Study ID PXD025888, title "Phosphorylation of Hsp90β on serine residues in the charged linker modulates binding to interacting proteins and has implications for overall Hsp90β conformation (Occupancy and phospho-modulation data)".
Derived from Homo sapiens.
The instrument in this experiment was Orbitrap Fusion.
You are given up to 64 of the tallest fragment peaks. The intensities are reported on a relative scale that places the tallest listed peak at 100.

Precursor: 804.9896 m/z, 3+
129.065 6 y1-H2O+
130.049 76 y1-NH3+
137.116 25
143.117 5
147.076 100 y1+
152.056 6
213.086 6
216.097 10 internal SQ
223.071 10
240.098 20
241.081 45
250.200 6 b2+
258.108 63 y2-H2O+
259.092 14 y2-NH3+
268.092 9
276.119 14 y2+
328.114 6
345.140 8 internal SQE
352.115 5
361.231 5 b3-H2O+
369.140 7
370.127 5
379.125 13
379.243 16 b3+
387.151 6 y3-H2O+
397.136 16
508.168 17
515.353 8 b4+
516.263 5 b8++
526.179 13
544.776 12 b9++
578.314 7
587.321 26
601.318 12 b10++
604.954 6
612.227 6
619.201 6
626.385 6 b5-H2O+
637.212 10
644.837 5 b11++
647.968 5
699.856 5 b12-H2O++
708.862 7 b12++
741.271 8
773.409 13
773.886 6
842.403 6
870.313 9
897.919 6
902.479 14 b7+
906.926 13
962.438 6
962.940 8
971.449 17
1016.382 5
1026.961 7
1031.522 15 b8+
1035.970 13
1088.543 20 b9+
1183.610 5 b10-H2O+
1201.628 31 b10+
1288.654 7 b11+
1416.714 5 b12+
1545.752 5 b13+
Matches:
* K[Label:13C(6)15N(2)]LEK[Label:13C(6)15N(2)]EEEEGISQES[Phospho]S[Phospho]EEEQ (high)
Bonds covered: 12 of 18
Protein's organism: Homo sapiens
Neutral mass: 2411.947 Da